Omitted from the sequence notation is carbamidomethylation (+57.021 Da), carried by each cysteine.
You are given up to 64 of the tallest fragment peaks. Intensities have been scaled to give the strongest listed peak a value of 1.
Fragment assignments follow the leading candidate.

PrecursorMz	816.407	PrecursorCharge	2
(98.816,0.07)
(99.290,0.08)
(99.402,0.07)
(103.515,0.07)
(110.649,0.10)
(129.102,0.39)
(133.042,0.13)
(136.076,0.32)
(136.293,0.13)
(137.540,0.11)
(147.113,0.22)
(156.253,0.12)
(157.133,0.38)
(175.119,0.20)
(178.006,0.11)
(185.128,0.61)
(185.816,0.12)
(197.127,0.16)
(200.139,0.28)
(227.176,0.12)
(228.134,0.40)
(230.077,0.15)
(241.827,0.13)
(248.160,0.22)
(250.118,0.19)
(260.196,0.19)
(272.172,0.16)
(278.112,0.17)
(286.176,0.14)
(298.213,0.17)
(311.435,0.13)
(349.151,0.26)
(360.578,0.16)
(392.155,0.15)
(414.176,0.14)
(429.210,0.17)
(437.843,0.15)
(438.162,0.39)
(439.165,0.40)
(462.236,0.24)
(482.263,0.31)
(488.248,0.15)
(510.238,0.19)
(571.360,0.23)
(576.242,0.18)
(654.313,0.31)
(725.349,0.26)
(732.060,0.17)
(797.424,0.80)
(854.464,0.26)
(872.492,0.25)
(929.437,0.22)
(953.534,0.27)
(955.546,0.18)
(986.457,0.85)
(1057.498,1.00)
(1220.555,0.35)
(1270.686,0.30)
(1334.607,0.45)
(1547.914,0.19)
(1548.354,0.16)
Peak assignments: y1 = 147.113, y2 = 248.160, y4 = 482.263, y6 = 654.313, y7 = 725.349, y9 = 929.437, y10 = 986.457, y11 = 1057.498, y12 = 1220.555, y13 = 1334.607, b2 = 185.128, b3 = 298.213, y1-H2O = 129.102, a2 = 157.133, int(NYA) = 349.151, int(INYA) = 462.236, Imm-Y = 136.076
Candidate: ALINYAGGFAGDAYTK (near certain)
Chemical formula: C75H110N18O23; Intensity explained: 44%; Cleavages seen: 11 of 15; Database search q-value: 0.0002; Observed mass: 1630.799 Da; Order not fixed by the main ion series: A1-L2, G8-F9, G11-D12, A13-Y14

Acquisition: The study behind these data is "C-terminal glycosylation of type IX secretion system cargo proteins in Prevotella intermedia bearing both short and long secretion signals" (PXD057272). Source species: Prevotella intermedia ATCC 25611 = DSM 20706. The sample: strain: ATCC 25611; medium: brain-heart infusion and tryptic soy broth with hemin, vitamin K and cysteine; time: 24 h growth. Peptides were produced with trypsin as the protease. MS/MS acquired on Orbitrap Fusion Lumos.